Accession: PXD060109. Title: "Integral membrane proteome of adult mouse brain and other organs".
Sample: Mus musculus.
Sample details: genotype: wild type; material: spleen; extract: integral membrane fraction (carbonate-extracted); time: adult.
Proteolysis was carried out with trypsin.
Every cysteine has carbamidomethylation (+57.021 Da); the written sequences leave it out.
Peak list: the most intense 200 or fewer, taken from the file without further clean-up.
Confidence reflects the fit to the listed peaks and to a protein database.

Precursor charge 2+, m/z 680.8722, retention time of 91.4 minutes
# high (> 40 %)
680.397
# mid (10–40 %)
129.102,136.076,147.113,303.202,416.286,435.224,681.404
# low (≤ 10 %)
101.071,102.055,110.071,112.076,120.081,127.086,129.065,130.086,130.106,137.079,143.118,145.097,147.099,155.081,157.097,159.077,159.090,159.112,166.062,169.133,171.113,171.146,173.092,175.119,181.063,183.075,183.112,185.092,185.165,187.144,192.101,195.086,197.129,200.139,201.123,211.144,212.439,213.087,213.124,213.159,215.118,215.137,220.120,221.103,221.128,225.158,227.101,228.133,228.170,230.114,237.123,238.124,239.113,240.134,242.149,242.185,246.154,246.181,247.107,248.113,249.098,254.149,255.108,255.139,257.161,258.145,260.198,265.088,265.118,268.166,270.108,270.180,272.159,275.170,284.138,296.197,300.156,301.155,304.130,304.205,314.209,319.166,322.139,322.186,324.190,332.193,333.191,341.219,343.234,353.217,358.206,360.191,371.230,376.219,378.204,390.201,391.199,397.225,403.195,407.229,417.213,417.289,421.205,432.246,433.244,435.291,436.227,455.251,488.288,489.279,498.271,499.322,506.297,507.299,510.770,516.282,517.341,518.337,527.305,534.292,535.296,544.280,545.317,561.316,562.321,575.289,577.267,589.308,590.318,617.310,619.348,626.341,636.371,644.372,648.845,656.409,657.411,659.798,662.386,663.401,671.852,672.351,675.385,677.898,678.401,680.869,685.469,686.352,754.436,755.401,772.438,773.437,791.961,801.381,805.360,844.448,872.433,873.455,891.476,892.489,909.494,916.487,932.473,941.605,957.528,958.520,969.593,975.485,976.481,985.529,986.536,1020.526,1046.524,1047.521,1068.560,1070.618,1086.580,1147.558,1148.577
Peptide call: (-17.03)-QVLQHPWITQK
Est. probability: 99%
Runners-up: none in contention
Modifications: cyclisation to pyroglutamate on the N-terminus | Precursor error: -0.1 ppm | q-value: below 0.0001 | Taxon: Mus musculus | Order not shown by the fragments: Q1-L3
Fragment annotation: 435.22 b4-NH3, 147.11 y1, 129.10 y1-H2O, 110.07 immonium H, 772.44 y6, 680.87 parent++, 589.31 b5, 130.09 y1-NH3, 376.22 y3, 561.32 a5, 101.07 immonium Q, 985.53 b8, 872.43 b7, 258.15 y2-NH3, 909.49 y7, 436.23 b4-NH3 M+1, 324.19 b3, 1068.56 b9-H2O, 675.39 y5, 672.35 parent-NH3++, 957.53 a8, 183.11 a2, 257.16 y2-H2O, 455.25 y7++, 510.77 y8-NH3++, 397.23 PWI internal, 159.09 immonium W, 844.45 a7, 378.20 y6-NH3++, 498.27 PWIT internal, 773.44 y6 M+1, 130.11 y1-H2O M+1, 891.48 y7-H2O, 1086.58 b9, 1020.53 y8-NH3, 341.22 VLQ internal, 296.20 a3, 986.54 b8 M+1, 755.40 y6-NH3, 562.32 a5 M+1, 275.17 y2, 358.21 y3-H2O, 686.35 b6, 754.44 y6-H2O